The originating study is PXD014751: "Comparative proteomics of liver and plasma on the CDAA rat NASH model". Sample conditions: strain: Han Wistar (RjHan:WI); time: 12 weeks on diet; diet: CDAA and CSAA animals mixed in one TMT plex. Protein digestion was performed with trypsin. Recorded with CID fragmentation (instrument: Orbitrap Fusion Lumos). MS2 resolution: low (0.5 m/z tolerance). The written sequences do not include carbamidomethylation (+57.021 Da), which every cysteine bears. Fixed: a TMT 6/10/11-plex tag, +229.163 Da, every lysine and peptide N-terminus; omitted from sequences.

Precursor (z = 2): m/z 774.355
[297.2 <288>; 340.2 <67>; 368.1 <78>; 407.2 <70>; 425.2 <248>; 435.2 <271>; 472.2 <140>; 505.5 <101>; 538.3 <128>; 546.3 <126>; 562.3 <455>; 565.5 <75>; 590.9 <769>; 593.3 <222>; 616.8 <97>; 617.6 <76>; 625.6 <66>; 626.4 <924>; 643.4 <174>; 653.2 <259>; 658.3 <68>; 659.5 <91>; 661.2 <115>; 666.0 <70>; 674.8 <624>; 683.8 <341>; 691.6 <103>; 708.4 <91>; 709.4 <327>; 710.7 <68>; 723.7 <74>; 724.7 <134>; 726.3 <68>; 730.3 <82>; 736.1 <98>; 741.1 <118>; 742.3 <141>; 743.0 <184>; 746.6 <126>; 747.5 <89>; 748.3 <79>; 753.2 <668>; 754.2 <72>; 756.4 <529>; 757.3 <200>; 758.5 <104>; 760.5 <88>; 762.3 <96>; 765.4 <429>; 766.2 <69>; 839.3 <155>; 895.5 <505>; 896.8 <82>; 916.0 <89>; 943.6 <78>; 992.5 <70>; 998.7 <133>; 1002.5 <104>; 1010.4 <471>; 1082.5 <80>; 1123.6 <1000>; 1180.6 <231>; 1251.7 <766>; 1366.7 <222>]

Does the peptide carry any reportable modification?
No modifications to list.

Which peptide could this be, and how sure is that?
TGGTYGEDLGADY, 0.99

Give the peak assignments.
297.2  y2
368.1  y3
425.2  y4
538.3  y5
653.2  y6
839.3  y8
1002.5  y9
546.3  b4
709.4  b5
895.5  b7
1010.4  b8
1123.6  b9
1180.6  b10
1251.7  b11
1366.7  b12
407.2  y4-H2O
691.6  b5-H2O
992.5  b8-H2O
765.4  p-H2O++

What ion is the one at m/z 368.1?
The identity of the m/z 368.1 peak is y3: the last 3 residues (ADY), charge 1+.